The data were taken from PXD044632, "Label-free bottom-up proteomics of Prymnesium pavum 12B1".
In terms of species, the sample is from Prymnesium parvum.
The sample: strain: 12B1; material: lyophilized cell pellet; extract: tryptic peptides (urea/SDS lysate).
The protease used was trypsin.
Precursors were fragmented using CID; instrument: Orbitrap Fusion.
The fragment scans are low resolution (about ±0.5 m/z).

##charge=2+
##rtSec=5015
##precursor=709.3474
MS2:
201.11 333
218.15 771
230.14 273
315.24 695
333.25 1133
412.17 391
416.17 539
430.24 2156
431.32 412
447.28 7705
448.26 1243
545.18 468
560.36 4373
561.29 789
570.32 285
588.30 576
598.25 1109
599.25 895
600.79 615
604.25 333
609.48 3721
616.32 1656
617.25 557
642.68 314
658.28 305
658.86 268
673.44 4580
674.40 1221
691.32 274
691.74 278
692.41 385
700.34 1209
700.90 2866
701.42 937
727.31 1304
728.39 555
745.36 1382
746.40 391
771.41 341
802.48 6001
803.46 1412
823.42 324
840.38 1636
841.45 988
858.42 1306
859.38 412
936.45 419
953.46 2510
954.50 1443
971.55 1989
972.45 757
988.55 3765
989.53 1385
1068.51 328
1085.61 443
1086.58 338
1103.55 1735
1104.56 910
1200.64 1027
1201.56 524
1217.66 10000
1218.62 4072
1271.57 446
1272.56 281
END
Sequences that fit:
1. TVNDWELINDAK (prob. 0.99)
Mods: none; Elemental formula: C62H96N16O22; Matched intensity: 84%; Bond coverage: 11 of 11; Protein match: Histidine kinase/HSP90-like ATPase domain-containing protein (AB1Y20_016656, A0AB34ICA3); Position in protein: 306-317; Measured neutral mass: 1416.680 Da; Order taken from the database: none
Annotation: y2 218.15, y3 333.25, b4-18 412.17, b4 430.24, b4 iso1 431.32, y4 447.28, y4 iso1 448.26, y5 560.36, y5 iso1 561.29, a5 588.30, b5-18 598.25, y10^2+ 609.48, b5 616.32, b5 iso1 617.25, y11^2+ 658.86, y6 673.44, y6 iso1 674.40, p-18^2+ 700.34, b6-18 727.31, b6 745.36, b6 iso1 746.40, y7 802.48, y7 iso1 803.46, b7-18 840.38, b7 858.42, b7 iso1 859.38, b8-18 953.46, b8 971.55, b8 iso1 972.45, y8 988.55, y8 iso1 989.53, b9-17 1068.51, y9 1103.55, y9 iso1 1104.56, b10 1200.64, b10 iso1 1201.56, y10 1217.66, y10 iso1 1218.62, b11 1271.57, b11 iso1 1272.56